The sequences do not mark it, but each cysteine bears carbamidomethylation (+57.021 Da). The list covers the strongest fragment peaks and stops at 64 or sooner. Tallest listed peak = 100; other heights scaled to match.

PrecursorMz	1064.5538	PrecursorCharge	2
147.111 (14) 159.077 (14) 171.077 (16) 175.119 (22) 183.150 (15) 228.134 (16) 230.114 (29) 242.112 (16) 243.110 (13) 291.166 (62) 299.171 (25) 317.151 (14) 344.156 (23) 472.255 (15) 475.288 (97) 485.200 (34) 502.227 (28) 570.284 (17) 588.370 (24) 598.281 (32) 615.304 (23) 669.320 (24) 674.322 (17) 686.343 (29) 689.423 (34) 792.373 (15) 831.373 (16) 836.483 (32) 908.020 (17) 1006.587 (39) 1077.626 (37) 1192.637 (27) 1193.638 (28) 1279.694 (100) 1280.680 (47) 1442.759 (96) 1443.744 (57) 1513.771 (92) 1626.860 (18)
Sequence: ASTQNLAYSDAGLFTIALSGK - 99%
Molecular formula: C94H150N24O32; Theoretical neutral mass: 2127.0848 Da; Error: +3.9 ppm; Intensity explained: 78%; Cleavages seen: 14 of 20; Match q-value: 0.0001; Protein match: Cytochrome b-c1 complex subunit 2, mitochondrial (ASPBRDRAFT_56991, A0A1L9UC73); Observed mass: 2127.093 Da; Order not fixed by the main ion series: A1-S2, T3-N5, G12-L13, A17-L18, S19-G20
Fragment annotation:
147.111 (14)[y1] 159.077 (14)[b2] 171.077 (16)[n/a] 175.119 (22)[n/a] 183.150 (15)[n/a] 228.134 (16)[internal-NL] 230.114 (29)[internal-TQ] 242.112 (16)[b3-18] 243.110 (13)[n/a] 291.166 (62)[y3] 299.171 (25)[internal-NLA] 317.151 (14)[n/a] 344.156 (23)[internal-TQN] 472.255 (15)[n/a] 475.288 (97)[y5] 485.200 (34)[b5-17] 502.227 (28)[b5] 570.284 (17)[n/a] 588.370 (24)[y6] 598.281 (32)[b6-17] 615.304 (23)[b6] 669.320 (24)[b7-17] 674.322 (17)[n/a] 686.343 (29)[b7] 689.423 (34)[y7] 792.373 (15)[n/a] 831.373 (16)[n/a] 836.483 (32)[y8] 908.020 (17)[n/a] 1006.587 (39)[y10] 1077.626 (37)[y11] 1192.637 (27)[y12] 1193.638 (28)[y12 isotope] 1279.694 (100)[y13] 1280.680 (47)[n/a] 1442.759 (96)[y14] 1443.744 (57)[n/a] 1513.771 (92)[y15] 1626.860 (18)[y16]

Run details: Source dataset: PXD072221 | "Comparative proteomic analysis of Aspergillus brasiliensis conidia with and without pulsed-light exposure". The sample was obtained from Aspergillus brasiliensis CBS 101740. Recorded for this sample: strain: CBS 101740; material: conidia; treatment: pulsed light; dose: 1.24 J/cm2. Protease: trypsin. Tandem mass spectra were obtained on Q Exactive HF.